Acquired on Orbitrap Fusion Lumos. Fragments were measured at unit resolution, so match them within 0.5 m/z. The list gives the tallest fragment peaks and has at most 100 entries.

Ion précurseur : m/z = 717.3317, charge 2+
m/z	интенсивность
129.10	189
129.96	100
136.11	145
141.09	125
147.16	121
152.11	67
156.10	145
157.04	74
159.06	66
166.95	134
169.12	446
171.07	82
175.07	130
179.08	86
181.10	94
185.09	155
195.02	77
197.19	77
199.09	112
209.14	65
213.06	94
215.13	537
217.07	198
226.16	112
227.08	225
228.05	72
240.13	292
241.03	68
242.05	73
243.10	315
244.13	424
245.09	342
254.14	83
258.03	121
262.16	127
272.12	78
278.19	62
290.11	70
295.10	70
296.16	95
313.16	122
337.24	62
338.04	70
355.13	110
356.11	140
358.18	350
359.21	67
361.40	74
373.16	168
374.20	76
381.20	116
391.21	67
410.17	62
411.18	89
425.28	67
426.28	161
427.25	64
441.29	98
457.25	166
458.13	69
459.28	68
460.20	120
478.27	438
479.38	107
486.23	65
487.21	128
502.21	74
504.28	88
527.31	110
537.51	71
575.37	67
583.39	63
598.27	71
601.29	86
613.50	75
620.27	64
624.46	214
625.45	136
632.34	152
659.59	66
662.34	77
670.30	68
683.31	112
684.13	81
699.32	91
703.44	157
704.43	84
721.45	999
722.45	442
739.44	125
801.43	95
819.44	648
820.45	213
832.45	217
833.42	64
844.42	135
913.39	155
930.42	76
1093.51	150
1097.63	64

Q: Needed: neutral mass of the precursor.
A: 1432.649 Da. Working: subtract the proton mass 1.00728 from the m/z, then multiply by 2.

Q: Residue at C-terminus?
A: It is lysine (K).

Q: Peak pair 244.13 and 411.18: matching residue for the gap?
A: A gap of 167.05 fits serine (S) with phosphorylation, residue mass 167.00.

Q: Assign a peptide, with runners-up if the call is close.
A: LEDEQPPTLS[Phospho]PK
Confidence: almost certain

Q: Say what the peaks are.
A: 147.16 -> y_1 +K; 244.13 -> y_2 +P; 411.18 -> y_3 +S[Phospho]; 819.44 -> y_7; 243.10 -> b_2 +LE; 358.18 -> b_3 +D; 487.21 -> b_4 +E; 129.10 -> y_1-H2O; 227.08 -> y_2-NH3; 313.16 -> y_3-H3PO4; 426.28 -> y_4-H3PO4; 527.31 -> y_5-H3PO4; 624.46 -> y_6-H3PO4; 721.45 -> y_7-H3PO4; 801.43 -> y_7-H2O; 930.42 -> y_8-NH3; 425.28 -> y_8-H3PO4^2+; 1093.51 -> y_10-H3PO4; 598.27 -> b_5-NH3; 215.13 -> a_2; 359.21 -> b_3 isotope; 427.25 -> y_4-H3PO4 isotope; 820.45 -> y_7 isotope

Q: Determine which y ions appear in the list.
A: y1, y2, y3 and y7.

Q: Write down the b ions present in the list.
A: b2, b3 and b4.

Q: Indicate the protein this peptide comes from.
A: Calcium-activated potassium channel subunit alpha-1 (Kcnma1, Q08460), residues 702 to 713.

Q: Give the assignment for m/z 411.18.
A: The ion y_3 accounts for m/z 411.18: the last 3 residues (SPK), charge 1+.